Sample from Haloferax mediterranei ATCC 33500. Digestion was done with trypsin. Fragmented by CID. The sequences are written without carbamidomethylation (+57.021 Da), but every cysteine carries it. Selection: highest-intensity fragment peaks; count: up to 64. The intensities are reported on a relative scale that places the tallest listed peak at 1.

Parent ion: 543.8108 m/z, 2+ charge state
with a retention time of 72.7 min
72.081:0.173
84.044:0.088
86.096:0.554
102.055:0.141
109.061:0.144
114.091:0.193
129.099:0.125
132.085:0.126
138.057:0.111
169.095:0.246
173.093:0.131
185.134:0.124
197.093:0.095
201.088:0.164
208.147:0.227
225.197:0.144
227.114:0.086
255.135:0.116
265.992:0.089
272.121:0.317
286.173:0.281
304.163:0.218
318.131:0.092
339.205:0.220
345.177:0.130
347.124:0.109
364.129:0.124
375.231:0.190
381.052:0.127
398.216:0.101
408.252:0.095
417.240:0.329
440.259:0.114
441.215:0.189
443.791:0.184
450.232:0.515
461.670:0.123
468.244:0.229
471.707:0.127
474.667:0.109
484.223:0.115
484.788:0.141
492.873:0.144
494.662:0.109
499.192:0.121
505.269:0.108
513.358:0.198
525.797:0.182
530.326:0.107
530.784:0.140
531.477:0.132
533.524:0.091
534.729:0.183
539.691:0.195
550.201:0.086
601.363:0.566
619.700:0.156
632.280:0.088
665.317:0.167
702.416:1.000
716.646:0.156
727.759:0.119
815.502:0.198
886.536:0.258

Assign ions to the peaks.
304.163  y2+ +ER
417.240  y3+ +L
530.326  y4+ +L
601.363  y5+ +A
702.416  y6+ +T
815.502  y7+ +L
408.252  y7++
886.536  y8+ +A
201.088  b2+ +EA
272.121  b3+ +A
468.244  b5-H2O+
102.055  a1+
173.093  a2+
84.044  immonium E-H2O
86.096  immonium L/I

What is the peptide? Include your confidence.
  EAALTALLER | 99%

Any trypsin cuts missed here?
None.